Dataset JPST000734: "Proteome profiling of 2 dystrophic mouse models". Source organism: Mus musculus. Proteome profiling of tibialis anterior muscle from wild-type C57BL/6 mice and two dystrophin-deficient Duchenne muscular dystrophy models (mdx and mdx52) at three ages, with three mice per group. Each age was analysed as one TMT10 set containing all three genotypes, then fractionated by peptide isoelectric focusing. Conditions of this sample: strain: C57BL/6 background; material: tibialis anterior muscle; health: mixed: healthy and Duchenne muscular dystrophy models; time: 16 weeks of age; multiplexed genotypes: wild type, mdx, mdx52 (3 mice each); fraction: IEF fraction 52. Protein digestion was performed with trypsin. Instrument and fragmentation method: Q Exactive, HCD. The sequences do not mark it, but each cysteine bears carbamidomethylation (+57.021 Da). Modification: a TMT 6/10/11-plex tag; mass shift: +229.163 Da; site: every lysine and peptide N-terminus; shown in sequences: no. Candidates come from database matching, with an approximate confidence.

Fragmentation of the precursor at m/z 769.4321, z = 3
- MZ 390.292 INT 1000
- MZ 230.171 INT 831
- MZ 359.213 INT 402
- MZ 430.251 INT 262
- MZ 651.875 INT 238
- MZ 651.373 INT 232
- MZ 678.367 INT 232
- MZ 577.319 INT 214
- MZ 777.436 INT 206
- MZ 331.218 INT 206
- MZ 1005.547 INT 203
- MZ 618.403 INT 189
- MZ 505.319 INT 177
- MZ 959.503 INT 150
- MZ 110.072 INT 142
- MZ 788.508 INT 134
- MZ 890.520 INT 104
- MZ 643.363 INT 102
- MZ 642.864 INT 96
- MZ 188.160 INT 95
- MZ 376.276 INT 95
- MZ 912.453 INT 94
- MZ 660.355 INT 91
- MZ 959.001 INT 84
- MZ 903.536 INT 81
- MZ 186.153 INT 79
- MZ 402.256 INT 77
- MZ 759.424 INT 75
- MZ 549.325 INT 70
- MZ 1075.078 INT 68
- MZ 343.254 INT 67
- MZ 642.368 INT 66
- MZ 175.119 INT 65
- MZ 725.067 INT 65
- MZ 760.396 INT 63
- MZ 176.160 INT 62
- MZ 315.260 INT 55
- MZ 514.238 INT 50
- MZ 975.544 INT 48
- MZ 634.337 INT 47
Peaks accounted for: nothing assigned
Hits: none found
Measured neutral mass: 2305.274 Da